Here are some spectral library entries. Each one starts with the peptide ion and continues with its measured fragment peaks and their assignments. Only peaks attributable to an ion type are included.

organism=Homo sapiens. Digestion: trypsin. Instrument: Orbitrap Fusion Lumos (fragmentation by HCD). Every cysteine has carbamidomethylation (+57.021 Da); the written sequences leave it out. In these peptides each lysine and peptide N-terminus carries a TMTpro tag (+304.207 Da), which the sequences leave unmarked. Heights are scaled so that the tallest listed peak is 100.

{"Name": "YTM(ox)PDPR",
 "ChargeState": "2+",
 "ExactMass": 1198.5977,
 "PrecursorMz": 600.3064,
 "peaks": [[175.119, 9, "y1"], [254.161, 2, "y2-H2O"], [255.145, 5, "y2-NH3"], [272.172, 100, "y2"], [305.214, 1, "cleaved tag"], [440.283, 2, "a1"], [468.278, 6, "b1"], [568.307, 3, "parent-CH4SO^2"], [569.326, 5, "b2"], [652.363, 3, "b3-CH4SO"], [716.361, 3, "b3"], [864.441, 33, "b5-CH4SO"], [928.439, 12, "b5"]]}
Conf.: 99%

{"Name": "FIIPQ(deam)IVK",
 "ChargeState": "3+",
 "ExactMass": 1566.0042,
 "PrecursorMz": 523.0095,
 "peaks": [[199.108, 19, "internal PQ(deam)-CO"], [227.103, 47, "internal PQ(deam)"], [275.698, 2, "y2^2"], [305.215, 5, "cleaved tag"], [340.187, 14, "internal IPQ(deam)"], [424.289, 6, "a1"], [439.255, 2, "internal PQ(deam)IV"], [445.288, 7, "y5^2"], [451.321, 79, "y1"], [452.283, 47, "b1"], [537.373, 9, "a2"], [550.389, 75, "y2"], [565.367, 100, "b2"], [650.457, 8, "a3"], [663.473, 32, "y3"], [678.451, 96, "b3"], [774.505, 5, "y4-H2O"], [792.516, 11, "y4"], [876.552, 3, "a5"], [889.568, 14, "y5"], [904.546, 35, "b5"], [1017.631, 3, "b6"]]}
Conf.: 99%